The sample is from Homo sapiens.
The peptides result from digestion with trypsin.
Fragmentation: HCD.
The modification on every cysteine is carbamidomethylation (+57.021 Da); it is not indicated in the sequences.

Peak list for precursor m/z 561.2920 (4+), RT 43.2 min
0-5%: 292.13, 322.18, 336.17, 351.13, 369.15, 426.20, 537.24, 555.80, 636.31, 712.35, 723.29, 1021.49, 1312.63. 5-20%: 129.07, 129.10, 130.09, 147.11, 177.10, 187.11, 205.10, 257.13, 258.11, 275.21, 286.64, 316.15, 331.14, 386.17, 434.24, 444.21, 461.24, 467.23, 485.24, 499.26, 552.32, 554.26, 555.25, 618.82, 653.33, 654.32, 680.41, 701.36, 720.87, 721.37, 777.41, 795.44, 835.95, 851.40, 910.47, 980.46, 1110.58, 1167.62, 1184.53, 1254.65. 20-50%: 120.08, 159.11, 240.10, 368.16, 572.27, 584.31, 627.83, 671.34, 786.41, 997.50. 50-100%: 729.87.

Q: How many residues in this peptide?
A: Number of residues: 20.

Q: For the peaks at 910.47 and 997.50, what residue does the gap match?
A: It works out to 87.03, which fits serine (S) (residue mass 87.03).

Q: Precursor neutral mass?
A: 2241.139 Da, found by subtracting 1.00728 from the m/z and multiplying the difference by 4.

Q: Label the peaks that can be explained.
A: {"147.11": "y1", "275.21": "y2", "552.32": "y4", "680.41": "y5", "795.44": "y6", "910.47": "y7", "997.50": "y8", "499.26": "y8^2", "1110.58": "y9", "555.80": "y9^2", "1167.62": "y10", "584.31": "y10^2", "1254.65": "y11", "627.83": "y11^2", "701.36": "y12^2", "729.87": "y13^2", "786.41": "y14^2", "835.95": "y15^2", "187.11": "b2", "316.15": "b3", "444.21": "b4", "572.27": "b5", "671.34": "b6", "129.10": "y1-H2O", "130.09": "y1-NH3", "618.82": "y11-H2O^2", "720.87": "y13-H2O^2", "777.41": "y14-H2O^2", "426.20": "b4-H2O", "554.26": "b5-H2O", "653.33": "b6-H2O", "159.11": "a2", "177.10": "int GF-CO", "205.10": "int GF", "240.10": "int EQ-H2O", "257.13": "int QQ", "258.11": "int EQ", "292.13": "int GFS", "368.16": "int EQQ-H2O", "386.17": "int EQQ", "485.24": "int VEQQ", "120.08": "imm F", "721.37": "y13-H2O^2 M+1"}

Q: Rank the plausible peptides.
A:
1) SVEQQVIGFSGLSDDKNYKK	99%